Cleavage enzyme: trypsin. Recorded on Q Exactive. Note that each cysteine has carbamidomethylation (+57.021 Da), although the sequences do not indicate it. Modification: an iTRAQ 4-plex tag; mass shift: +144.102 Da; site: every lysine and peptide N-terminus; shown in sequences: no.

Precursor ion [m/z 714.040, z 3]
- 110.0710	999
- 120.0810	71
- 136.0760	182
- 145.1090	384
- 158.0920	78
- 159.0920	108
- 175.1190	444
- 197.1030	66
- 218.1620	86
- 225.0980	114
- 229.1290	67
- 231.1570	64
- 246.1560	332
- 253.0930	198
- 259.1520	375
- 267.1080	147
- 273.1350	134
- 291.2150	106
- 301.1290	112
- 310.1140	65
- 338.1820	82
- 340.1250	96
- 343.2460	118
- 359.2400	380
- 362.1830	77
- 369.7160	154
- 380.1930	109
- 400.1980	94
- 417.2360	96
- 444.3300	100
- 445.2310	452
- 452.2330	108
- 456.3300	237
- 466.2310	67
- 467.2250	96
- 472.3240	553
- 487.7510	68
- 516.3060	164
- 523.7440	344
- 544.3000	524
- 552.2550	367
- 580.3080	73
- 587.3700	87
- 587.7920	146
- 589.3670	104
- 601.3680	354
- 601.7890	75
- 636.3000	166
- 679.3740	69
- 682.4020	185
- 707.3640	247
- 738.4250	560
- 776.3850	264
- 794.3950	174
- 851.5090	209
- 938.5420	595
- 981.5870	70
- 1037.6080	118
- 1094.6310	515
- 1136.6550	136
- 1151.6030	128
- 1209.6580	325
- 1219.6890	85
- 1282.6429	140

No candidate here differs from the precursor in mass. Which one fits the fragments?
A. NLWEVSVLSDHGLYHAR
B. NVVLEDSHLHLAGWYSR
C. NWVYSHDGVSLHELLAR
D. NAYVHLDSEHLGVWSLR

C: NWVYSHDGVSLHELLAR.

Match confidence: 99%
Ion assignments: 110.0710 is immonium H, 136.0760 is immonium Y, 145.1090 is intact tag, 158.0920 is y1-NH3, 159.0920 is immonium W, 175.1190 is y1, 197.1030 is int. SH-CO, 225.0980 is int. SH, 229.1290 is y2-NH3, 231.1570 is a1, 246.1560 is y2, 253.0930 is int. HD, 259.1520 is b1, 267.1080 is int. HE, 310.1140 is int. HDG, 338.1820 is int. SLH, 340.1250 is int. SHD, 359.2400 is y3, 362.1830 is int. LHE-H2O, 369.7160 is y6++, 380.1930 is int. LHE, 417.2360 is a2, 445.2310 is b2, 466.2310 is b6++, 467.2250 is int. SLHE, 472.3240 is y4, 516.3060 is a3, 523.7440 is b7++, 544.3000 is b3, 552.2550 is b8++, 601.3680 is y5, 601.7890 is b9++, 636.3000 is b10-H2O++, 707.3640 is b4, 738.4250 is y6, 776.3850 is b5-H2O, 794.3950 is b5, 851.5090 is y7, 938.5420 is y8, 1037.6080 is y9, 1094.6310 is y10, 1209.6580 is y11